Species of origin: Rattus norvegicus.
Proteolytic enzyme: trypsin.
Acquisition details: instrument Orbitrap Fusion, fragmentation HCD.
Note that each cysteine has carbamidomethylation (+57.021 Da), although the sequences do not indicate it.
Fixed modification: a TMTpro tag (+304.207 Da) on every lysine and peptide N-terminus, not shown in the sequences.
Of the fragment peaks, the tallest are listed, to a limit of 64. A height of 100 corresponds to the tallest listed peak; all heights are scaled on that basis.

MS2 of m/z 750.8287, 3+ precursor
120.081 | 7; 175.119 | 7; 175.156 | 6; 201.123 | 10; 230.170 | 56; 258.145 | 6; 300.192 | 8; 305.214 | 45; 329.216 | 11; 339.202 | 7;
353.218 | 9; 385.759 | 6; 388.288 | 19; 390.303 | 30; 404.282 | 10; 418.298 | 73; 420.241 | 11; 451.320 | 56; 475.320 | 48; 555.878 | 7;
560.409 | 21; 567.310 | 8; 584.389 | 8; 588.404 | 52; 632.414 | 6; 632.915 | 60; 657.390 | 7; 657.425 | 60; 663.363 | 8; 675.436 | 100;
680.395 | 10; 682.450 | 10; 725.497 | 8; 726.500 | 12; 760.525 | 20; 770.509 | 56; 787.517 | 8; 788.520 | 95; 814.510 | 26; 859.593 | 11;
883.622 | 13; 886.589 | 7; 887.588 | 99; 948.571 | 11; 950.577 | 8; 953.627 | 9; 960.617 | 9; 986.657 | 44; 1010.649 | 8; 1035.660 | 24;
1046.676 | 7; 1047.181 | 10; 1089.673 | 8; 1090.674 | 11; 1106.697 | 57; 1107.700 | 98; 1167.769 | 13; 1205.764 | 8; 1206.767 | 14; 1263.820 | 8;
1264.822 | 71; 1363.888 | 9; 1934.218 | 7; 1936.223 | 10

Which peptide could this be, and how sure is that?
LGLSLVVPGGGIKK [0.99]

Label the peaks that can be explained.
b4+	675.436
b6+	887.588
b5+	788.520
b1+	418.298
y7+	1264.822
b4-H2O+	657.425
y7++	632.915
b5-H2O+	770.509
y1+	451.320
b3+	588.404
b2+	475.320
intact tag	305.214
b7+	986.657
a1+	390.303
int(PGGGIK)	814.510
a3+	560.409
a5+	760.525
y6+	1167.769
y2+	883.622
a6+	859.593
y8++	682.450
int(LS)	201.123
int(VVPG)	353.218
y8+	1363.888
int(SLV)	300.192
y6++	584.389
y5++	555.878
int(GLS)	258.145

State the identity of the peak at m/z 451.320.
Ion: y1+. m/z: 451.320. Corresponds to the last residue (K), charge 1+.

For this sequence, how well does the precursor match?
-0.6 ppm, based on a calculated m/z of 750.8292.

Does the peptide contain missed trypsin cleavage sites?
Missed cleavages: 1; C-terminal to K13.